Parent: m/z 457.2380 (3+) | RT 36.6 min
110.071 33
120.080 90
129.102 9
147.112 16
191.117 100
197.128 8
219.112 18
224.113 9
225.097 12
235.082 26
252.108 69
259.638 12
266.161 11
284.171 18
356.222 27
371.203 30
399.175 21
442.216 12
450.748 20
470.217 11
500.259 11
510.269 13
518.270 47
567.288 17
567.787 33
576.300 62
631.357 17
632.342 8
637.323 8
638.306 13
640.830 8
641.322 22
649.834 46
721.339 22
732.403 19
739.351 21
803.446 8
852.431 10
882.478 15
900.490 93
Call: AFNHPATLFSHK, 0.99
PTMs: none
Chemical formula: C64H92N18O16
Intensity explained: 93%
Residues whose order the peaks leave open: N3-H4
Matched peaks: 110.07: immonium H; 120.08: immonium F; 129.10: y1-H2O; 147.11: y1; 191.12: a2; 219.11: b2; 224.11: internal NH-CO; 225.10: internal SH; 252.11: internal NH; 259.64: y4^2; 266.16: y2-H2O; 284.17: y2; 371.20: y3; 399.18: internal FNH; 442.22: a4; 450.75: y8^2; 470.22: b4; 500.26: b9^2; 510.27: y9-H2O^2; 518.27: y4; 567.29: y10-H2O^2; 567.79: y10-NH3^2; 576.30: y10^2; 631.36: y5; 638.31: b6; 640.83: y11-H2O^2; 641.32: y11-NH3^2; 649.83: y11^2; 721.34: b7-H2O; 732.40: y6; 739.35: b7; 803.45: y7; 852.43: b8; 882.48: y8-H2O; 900.49: y8

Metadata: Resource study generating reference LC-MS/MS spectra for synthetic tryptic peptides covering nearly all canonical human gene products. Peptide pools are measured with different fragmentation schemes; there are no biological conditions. The sample: run type: standard. The data were collected using HCD fragmentation. No biological sample was used; the peptides were synthesised.